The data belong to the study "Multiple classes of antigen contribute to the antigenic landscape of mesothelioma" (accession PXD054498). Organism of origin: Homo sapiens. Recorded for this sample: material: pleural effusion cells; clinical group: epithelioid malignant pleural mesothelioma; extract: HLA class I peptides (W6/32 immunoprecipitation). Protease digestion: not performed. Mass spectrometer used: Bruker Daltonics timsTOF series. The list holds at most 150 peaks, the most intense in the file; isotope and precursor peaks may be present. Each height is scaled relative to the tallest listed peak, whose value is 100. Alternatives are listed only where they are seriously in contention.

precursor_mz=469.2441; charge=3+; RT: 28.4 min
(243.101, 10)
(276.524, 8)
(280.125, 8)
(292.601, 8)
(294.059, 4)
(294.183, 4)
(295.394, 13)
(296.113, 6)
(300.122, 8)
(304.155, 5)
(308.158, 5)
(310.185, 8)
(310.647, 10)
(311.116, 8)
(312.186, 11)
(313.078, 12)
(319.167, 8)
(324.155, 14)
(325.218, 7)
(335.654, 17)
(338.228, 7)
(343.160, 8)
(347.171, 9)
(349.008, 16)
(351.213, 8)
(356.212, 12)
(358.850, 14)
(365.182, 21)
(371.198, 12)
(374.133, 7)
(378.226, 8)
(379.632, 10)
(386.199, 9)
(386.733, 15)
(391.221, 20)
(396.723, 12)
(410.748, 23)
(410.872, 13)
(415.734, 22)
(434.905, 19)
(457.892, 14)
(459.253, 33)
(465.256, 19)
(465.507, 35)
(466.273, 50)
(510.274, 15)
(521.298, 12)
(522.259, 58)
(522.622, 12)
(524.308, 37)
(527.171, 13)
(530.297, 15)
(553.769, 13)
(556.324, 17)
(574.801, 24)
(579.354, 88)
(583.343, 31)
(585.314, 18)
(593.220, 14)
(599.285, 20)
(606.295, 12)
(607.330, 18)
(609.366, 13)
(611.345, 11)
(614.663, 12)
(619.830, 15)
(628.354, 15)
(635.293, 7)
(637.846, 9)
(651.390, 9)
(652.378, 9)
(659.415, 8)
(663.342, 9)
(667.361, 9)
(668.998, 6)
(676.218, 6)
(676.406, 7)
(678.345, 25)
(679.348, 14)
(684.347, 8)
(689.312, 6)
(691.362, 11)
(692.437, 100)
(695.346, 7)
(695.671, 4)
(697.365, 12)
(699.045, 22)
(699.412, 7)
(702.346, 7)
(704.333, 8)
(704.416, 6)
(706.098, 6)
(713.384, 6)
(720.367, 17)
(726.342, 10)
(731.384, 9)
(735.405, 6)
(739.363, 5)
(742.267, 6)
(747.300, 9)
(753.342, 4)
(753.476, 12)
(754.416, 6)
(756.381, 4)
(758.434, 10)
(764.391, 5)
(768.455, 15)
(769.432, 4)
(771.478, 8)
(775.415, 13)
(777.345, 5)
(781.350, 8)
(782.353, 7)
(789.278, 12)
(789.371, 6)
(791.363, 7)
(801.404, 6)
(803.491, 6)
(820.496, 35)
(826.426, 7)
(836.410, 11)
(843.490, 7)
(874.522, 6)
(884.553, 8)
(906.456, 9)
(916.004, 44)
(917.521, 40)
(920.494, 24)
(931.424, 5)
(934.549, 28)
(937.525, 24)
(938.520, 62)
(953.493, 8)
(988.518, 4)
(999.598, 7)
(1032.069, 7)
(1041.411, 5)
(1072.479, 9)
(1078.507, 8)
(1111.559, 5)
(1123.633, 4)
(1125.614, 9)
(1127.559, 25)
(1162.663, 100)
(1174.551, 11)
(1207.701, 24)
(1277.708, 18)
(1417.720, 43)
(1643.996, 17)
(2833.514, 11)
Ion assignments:
y3	466.273
y4	579.354
y5	692.437
y6	820.496
y6++	410.748
y7	934.549
y8++	524.308
y9	1162.663
y6-NH3	803.491
y7-NH3	917.521
y7-NH3++	459.253
y10-NH3++	637.846
internal DLN	343.160
Likeliest peptide: NEDLNQLIKRY (90%)
Modifications: none; Calculated mass: 1404.7361 Da; Precursor error: -18.2 ppm; Share of listed intensity explained: 25%; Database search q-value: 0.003; Organism: Homo sapiens